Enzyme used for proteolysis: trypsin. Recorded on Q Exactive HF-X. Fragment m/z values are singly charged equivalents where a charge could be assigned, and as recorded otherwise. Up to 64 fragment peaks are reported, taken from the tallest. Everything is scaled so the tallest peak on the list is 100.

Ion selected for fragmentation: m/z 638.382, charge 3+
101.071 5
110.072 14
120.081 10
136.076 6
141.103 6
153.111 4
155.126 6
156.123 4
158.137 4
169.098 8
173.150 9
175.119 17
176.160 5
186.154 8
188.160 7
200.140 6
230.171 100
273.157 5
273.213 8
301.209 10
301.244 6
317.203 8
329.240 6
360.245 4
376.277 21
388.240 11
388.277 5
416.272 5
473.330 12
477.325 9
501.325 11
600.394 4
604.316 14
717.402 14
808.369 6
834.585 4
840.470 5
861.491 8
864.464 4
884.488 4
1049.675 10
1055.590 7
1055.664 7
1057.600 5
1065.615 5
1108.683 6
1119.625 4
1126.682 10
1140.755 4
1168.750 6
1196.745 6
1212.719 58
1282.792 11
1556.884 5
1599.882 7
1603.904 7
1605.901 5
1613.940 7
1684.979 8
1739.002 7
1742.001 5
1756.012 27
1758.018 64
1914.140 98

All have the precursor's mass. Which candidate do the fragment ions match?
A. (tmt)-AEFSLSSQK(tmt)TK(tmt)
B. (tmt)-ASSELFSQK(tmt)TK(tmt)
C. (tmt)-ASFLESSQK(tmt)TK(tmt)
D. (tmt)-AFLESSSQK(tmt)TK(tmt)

Best fit: B

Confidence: almost certain
Fragment annotation:
230.17 → intact tag
376.28 → y1
604.32 → b4
717.40 → b5
388.24 → b2
1049.68 → y5
120.08 → imm F
301.21 → b1
477.33 → y2
273.21 → a1
1196.75 → y6
101.07 → imm Q
864.46 → b6
360.25 → a2
834.59 → y3